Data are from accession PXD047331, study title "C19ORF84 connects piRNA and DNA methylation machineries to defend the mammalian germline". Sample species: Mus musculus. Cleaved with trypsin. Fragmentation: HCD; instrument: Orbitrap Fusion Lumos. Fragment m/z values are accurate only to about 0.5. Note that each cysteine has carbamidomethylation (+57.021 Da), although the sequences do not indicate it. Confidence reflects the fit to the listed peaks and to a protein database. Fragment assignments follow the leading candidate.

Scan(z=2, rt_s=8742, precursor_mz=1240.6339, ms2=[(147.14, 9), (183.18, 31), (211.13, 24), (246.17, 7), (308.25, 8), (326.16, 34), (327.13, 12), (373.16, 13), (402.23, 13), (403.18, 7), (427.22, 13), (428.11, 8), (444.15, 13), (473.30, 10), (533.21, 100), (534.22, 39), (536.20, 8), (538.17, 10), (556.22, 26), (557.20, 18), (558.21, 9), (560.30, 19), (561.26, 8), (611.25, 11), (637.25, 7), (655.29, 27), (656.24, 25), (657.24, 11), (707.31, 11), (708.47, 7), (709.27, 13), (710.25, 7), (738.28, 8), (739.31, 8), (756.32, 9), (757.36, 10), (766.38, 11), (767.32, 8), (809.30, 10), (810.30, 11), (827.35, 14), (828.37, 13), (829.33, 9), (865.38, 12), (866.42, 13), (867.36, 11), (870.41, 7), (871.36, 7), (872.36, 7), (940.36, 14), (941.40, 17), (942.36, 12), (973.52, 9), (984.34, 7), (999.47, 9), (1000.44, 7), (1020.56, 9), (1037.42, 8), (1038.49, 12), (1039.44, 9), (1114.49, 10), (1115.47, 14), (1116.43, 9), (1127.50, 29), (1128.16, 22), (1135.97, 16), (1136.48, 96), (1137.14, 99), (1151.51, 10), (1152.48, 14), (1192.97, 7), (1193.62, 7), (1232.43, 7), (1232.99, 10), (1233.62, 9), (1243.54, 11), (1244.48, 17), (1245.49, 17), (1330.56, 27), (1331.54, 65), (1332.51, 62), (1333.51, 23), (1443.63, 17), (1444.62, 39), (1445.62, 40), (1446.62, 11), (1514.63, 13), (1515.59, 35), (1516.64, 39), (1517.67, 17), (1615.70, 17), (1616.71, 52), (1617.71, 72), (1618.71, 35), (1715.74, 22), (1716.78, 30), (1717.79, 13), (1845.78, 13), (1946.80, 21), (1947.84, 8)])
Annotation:
  147.14 y1
  246.17 y2
  402.23 y4
  473.30 y5
  560.30 y6
  707.31 y7
  870.41 y8
  999.47 y9
  1114.49 y10
  1243.54 y11
  1330.56 y12
  1443.63 y13
  1514.63 y14
  1615.70 y15
  211.13 b2
  308.25 b3
  536.20 b5
  637.25 b6
  766.38 b7
  865.38 b8
  1037.42 b10
  183.18 a2
  738.28 a7
  1232.43 p-NH3^2
  561.26 y6 13C
  1000.44 y9 13C
ID: PIPLDTEVTALSEDEYFSAGVVK
ID confidence: fairly high
Could also be: none found
Monoisotopic mass: 2479.2370 Da
Share of listed intensity explained: 17%
Backbone bonds with an ion: 19 of 22
Observed mass: 2479.253 Da
Order not shown by the fragments: P1-I2, L4-D5, G20-V21